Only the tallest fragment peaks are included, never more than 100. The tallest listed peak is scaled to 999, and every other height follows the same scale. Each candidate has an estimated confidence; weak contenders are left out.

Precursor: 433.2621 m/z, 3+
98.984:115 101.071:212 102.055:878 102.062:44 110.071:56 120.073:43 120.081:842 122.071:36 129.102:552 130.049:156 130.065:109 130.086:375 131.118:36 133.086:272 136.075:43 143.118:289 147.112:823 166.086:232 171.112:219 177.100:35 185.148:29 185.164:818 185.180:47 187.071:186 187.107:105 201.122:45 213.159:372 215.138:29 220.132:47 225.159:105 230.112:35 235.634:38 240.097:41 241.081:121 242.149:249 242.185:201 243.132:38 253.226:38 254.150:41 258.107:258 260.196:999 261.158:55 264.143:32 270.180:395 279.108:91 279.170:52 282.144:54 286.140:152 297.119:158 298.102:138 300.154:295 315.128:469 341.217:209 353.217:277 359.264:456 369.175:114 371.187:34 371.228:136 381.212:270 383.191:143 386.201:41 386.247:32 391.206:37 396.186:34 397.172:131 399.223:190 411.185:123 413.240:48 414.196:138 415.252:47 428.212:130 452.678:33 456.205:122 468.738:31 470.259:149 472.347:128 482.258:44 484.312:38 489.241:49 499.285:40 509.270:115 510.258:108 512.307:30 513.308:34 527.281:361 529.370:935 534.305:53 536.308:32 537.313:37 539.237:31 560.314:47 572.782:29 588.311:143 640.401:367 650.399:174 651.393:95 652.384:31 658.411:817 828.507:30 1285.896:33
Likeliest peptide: VIQEGLEGLVLK
Confidence: 0.99
Modifications: none | Molecular formula: C59H104N14O18 | Precursor error: -0.6 ppm | Explained intensity: 68% | Backbone bonds with an ion: 10 of 11 | Protein match: DNA ligase 3 (LIG3, P49916)
Ion assignments: 101.071 [Q immonium] | 102.055 [E immonium] | 129.102 [y1-H2O] | 130.086 [y1-NH3] | 143.118 [internal-GL-CO] | 147.112 [y1] | 171.112 [internal-GL] | 185.164 [a2] | 187.071 [internal-EG] | 213.159 [b2] | 215.138 [internal-LE-CO] | 230.112 [internal-QE-CO] | 240.097 [internal-QE-H2O] | 242.149 [internal-IQ] | 242.185 [y2-H2O] | 243.132 [internal-LE] | 258.107 [internal-QE] | 260.196 [y2] | 270.180 [internal-GLV] | 282.144 [internal-EGL-H2O] | 297.119 [internal-QEG-H2O] | 300.154 [internal-EGL] | 315.128 [internal-QEG] | 341.217 [b3] | 359.264 [y3] | 386.247 [y7^2+] | 399.223 [internal-EGLV] | 413.240 [internal-LEGL] | 428.212 [internal-IQEG] | 470.259 [b4] | 472.347 [y4] | 499.285 [a5] | 509.270 [b5-H2O] | 510.258 [b5-NH3] | 527.281 [b5] | 529.370 [y5] | 534.305 [y10-H2O^2+] | 640.401 [y6-H2O] | 658.411 [y6]

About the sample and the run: Origin (species): Homo sapiens. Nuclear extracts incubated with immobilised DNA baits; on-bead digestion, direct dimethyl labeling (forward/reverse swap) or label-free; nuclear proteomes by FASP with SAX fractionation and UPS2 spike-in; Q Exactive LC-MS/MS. Sample conditions: strain: K562; treatment: none (nuclear proteome); extract: nuclear extract, FASP digest; method: label-free, SAX fractionation; fraction: SAX pH 8. Enzyme used for proteolysis: trypsin. Fragment ions were generated by HCD.